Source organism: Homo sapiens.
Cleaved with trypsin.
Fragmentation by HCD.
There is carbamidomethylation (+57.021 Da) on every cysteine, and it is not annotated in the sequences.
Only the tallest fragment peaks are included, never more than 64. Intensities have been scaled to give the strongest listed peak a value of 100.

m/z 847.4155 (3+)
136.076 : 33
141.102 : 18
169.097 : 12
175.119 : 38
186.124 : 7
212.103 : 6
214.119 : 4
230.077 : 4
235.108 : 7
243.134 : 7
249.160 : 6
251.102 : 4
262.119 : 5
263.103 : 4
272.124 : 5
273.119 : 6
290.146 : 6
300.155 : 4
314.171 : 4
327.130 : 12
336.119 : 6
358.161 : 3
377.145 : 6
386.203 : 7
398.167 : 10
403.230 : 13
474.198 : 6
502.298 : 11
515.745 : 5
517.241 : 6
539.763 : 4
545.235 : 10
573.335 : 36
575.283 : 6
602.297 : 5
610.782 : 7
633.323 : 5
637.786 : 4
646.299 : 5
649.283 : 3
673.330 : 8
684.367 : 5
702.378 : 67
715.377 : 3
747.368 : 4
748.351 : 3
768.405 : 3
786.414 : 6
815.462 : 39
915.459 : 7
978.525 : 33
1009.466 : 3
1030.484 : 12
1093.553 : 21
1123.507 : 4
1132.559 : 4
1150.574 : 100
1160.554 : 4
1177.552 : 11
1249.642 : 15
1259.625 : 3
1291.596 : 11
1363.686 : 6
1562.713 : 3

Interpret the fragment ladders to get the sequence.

Precursor m/z = 847.4155, charge = 3+, neutral mass = 2539.225 Da.

y fragments, read from the C-terminus, starting with one water and one proton (19.018):
y1 175.119: +156.101 = R
y2 290.146: +115.027 = D
y3 403.230: +113.084 = L/I
y4 502.298: +99.068 = V
y5 573.335: +71.037 = A
y6 702.378: +129.043 = E
y7 815.462: +113.084 = L/I
y8 978.525: +163.063 = Y
y9 1093.553: +115.028 = D
y10 1150.574: +57.021 = G
y11 1249.642: +99.068 = V
y12 1363.686: +114.044 = N
Going from the last y ion to the whole peptide (MH+): 1176.55 = a gap that this step does not resolve

Here is the b series, read from the N-terminus and starting from a proton (1.007):
b2 169.097: +168.090 = maybe A + P; order not shown
b4 398.167: +229.070 = maybe D + N; order not shown
b5 545.235: +147.068 = F
b6 673.330: +128.095 = K
b7 786.414: +113.084 = L/I
b8 915.459: +129.045 = a mass that would fit E
b9 1030.484: +115.025 = D
b10 1177.552: +147.068 = F
b11 1291.596: +114.044 = N
b 1562.713: +271.117 = maybe D + R; order not shown

From these steps alone: <168.090><229.070>FKL<129.045>DFNVGDYLEAVLDR. Read L as L or I.

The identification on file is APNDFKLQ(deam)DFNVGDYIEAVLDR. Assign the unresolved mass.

Gap 168.090 -> AP (168.090)
Gap 229.070 -> ND (229.070)
Gap 129.045 -> Q(deam) (129.043)
Total: 2539.223 Da calculated, 2539.225 Da from the precursor.

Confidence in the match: 0.99
Peaks accounted for: 136.076 immonium Y; 141.102 a2; 169.097 b2; 175.119 y1; 186.124 internal-NV-CO; 212.103 internal-PN; 214.119 internal-NV; 230.077 internal-ND; 235.108 internal-DF-CO; 243.134 internal-LQ(deam); 262.119 internal-FN; 263.103 internal-DF; 272.124 internal-VGD; 273.119 y2-NH3; 290.146 y2; 300.155 internal-EAV; 314.171 internal-IEA; 327.130 internal-PND; 336.119 internal-GDY; 358.161 internal-LQ(deam)D; 377.145 internal-NDF; 386.203 y3-NH3; 398.167 b4; 403.230 y3; 474.198 internal-PNDF; 502.298 y4; 515.745 b9(2+); 517.241 a5; 545.235 b5; 573.335 y5; 602.297 internal-PNDFK; 637.786 b11-NH3(2+); 646.299 b11(2+); 673.330 b6; 684.367 y6-H2O; 702.378 y6; 715.377 internal-PNDFKL; 747.368 y13-NH3(2+); 768.405 b7-H2O; 786.414 b7; 815.462 y7; 915.459 b8; 978.525 y8; 1030.484 b9; 1093.553 y9; 1132.559 y10-H2O; 1150.574 y10; 1177.552 b10; 1249.642 y11; 1291.596 b11; 1363.686 y12; 1562.713 b14